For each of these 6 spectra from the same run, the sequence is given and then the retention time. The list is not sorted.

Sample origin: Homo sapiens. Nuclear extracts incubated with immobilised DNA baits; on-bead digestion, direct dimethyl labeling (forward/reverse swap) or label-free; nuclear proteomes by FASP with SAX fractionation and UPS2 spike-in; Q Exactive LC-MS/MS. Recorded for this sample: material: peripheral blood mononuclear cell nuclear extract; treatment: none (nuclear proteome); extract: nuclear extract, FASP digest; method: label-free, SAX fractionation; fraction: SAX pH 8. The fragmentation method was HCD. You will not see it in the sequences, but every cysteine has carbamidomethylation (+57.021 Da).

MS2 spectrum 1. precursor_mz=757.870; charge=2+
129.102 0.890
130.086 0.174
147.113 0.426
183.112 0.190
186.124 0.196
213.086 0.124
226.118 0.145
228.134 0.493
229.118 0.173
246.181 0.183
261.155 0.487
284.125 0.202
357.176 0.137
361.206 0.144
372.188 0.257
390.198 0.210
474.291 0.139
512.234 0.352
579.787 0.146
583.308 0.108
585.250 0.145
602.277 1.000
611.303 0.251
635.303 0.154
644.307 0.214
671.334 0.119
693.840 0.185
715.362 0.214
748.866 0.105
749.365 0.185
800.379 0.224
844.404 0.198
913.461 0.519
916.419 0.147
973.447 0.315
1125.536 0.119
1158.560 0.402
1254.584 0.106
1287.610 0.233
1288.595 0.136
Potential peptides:
- GAVEGKEELPDENK 99%
Peak annotations:
- 129.102: y1-18
- 130.086: y1-17
- 147.113: y1
- 186.124: internal-GK
- 213.086: internal-PD
- 228.134: b3
- 229.118: internal-VE
- 261.155: y2
- 357.176: b4
- 372.188: y3-18
- 390.198: y3
- 579.787: y10^2+
- 585.250: y5-17
- 602.277: y5
- 635.303: y11-18^2+
- 644.307: y11^2+
- 671.334: b7
- 693.840: y12^2+
- 715.362: y6
- 748.866: precursor-18^2+
- 749.365: precursor-18^2+ 13C
- 800.379: b8
- 844.404: y7
- 913.461: b9
- 973.447: y8
- 1125.536: b11
- 1158.560: y10
- 1254.584: b12
- 1287.610: y11
RT (min): 37.4

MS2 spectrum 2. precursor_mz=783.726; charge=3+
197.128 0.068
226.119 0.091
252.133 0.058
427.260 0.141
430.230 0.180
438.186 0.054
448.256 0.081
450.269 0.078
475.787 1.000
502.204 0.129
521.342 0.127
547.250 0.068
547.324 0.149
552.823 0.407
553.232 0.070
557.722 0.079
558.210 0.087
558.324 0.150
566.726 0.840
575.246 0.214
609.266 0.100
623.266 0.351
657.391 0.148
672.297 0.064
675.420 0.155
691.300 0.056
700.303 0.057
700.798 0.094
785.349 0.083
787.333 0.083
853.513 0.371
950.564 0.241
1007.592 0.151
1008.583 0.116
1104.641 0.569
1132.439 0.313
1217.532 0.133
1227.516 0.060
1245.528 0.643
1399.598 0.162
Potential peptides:
- HWNHPDSEELPGPPVVKPQSV 99%
Peak annotations:
- 197.128: internal-PV
- 226.119: internal-PQ
- 252.133: internal-PGP
- 427.260: y8^2+
- 430.230: y4
- 438.186: b3
- 448.256: internal-PGPPV
- 475.787: y9^2+
- 502.204: b8^2+
- 521.342: internal-PPVVK
- 547.250: a4
- 547.324: internal-PGPPVV
- 552.823: y11^2+
- 557.722: b9-18^2+
- 558.210: b9-17^2+
- 558.324: y5
- 566.726: b9^2+
- 575.246: b4
- 623.266: b10^2+
- 657.391: y6
- 672.297: b5
- 691.300: b12-18^2+
- 700.303: b12^2+
- 787.333: b6
- 853.513: y8
- 950.564: y9
- 1007.592: y10
- 1104.641: y11
- 1132.439: b9
- 1217.532: a10
- 1227.516: b10-18
- 1245.528: b10
- 1399.598: b12
RT (min): 155.5

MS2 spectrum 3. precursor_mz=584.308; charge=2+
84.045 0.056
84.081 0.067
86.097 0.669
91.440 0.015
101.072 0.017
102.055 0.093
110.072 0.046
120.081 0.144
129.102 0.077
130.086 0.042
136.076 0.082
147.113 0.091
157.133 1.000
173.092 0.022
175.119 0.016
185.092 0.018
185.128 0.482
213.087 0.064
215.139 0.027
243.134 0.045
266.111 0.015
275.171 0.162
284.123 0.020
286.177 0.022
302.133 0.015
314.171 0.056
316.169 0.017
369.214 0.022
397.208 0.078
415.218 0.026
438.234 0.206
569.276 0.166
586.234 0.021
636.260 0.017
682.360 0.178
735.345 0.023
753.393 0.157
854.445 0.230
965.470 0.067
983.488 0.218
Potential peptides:
- ALETALMYGAK 99%
Peak annotations:
- 84.045: E-18 immonium
- 84.081: K-17 immonium
- 86.097: L/I immonium
- 102.055: E immonium
- 129.102: y1-18
- 130.086: y1-17
- 136.076: Y immonium
- 147.113: y1
- 157.133: a2
- 173.092: internal-TA
- 185.128: b2
- 215.139: internal-LE-28
- 243.134: internal-LE
- 275.171: y3
- 284.123: internal-ETA-18
- 286.177: a3
- 302.133: internal-ETA
- 314.171: b3
- 316.169: internal-ALM
- 397.208: b4-18
- 415.218: b4
- 438.234: y4
- 569.276: y5
- 682.360: y6
- 753.393: y7
- 854.445: y8
- 965.470: y9-18
- 983.488: y9
RT (min): 136.9

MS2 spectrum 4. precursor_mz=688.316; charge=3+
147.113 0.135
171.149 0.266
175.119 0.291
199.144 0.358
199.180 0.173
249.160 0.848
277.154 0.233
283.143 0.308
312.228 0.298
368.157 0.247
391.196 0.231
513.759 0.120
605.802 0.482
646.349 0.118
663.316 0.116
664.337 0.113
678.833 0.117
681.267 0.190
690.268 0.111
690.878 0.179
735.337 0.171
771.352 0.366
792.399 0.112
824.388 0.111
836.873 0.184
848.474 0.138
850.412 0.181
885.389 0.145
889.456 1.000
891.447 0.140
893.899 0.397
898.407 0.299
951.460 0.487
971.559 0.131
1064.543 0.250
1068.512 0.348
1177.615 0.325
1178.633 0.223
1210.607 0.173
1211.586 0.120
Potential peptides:
- YLNMSEDPSHPSMALNTR 99%
Peak annotations:
- 175.119: y1
- 249.160: a2
- 277.154: b2
- 391.196: b3
- 513.759: y9^2+
- 605.802: y11^2+
- 663.316: y12^2+
- 771.352: y14^2+
- 792.399: y7
- 836.873: y15^2+
- 885.389: b16-18^2+
- 889.456: y8
- 893.899: y16^2+
- 1210.607: y11
RT (min): 145.9

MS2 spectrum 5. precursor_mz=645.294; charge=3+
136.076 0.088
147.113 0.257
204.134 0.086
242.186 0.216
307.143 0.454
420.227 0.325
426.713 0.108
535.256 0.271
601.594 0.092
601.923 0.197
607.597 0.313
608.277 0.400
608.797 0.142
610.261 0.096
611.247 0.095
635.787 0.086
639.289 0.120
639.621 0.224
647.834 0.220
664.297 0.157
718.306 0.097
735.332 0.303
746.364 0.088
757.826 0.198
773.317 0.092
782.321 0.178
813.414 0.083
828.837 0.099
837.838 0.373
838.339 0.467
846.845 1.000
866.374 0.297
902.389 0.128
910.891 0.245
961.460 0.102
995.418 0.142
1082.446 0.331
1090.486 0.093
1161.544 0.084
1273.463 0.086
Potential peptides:
- IKEETNHSEMAEDLCK 99%
Peak annotations:
- 147.113: y1
- 242.186: b2
- 307.143: y2
- 420.227: y3
- 426.713: b7^2+
- 535.256: y4
- 607.597: y15^3+
- 610.261: y10^2+
- 635.787: b11^2+
- 639.289: precursor-18^3+
- 639.621: precursor-17^3+
- 664.297: y5
- 718.306: y6-17
- 735.332: y6
- 757.826: b13^2+
- 773.317: y13-18^2+
- 782.321: y13^2+
- 837.838: y14-18^2+
- 838.339: y14-17^2+
- 846.845: y14^2+
- 866.374: y7
- 910.891: y15^2+
- 995.418: y8
- 1082.446: y9
RT (min): 48.3

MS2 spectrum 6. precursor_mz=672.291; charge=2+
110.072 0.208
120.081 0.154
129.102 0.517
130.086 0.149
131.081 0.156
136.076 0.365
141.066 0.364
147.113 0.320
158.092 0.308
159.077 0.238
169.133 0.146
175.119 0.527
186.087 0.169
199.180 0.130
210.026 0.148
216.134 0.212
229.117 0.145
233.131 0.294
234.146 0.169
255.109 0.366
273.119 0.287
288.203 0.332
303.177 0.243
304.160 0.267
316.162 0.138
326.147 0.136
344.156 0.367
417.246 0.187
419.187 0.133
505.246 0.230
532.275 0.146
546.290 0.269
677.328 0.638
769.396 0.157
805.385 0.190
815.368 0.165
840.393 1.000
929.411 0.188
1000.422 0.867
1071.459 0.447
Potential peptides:
- GTNACYMEELR 99%
Peak annotations:
- 131.081: a2
- 136.076: Y immonium
- 141.066: b2-18
- 158.092: y1-17
- 159.077: b2
- 175.119: y1
- 186.087: internal-NA
- 255.109: b3-18
- 273.119: b3
- 288.203: y2
- 316.162: a4
- 326.147: b4-18
- 344.156: b4
- 417.246: y3
- 546.290: y4
- 677.328: y5
- 840.393: y6
- 1000.422: y7
- 1071.459: y8
RT (min): 104.0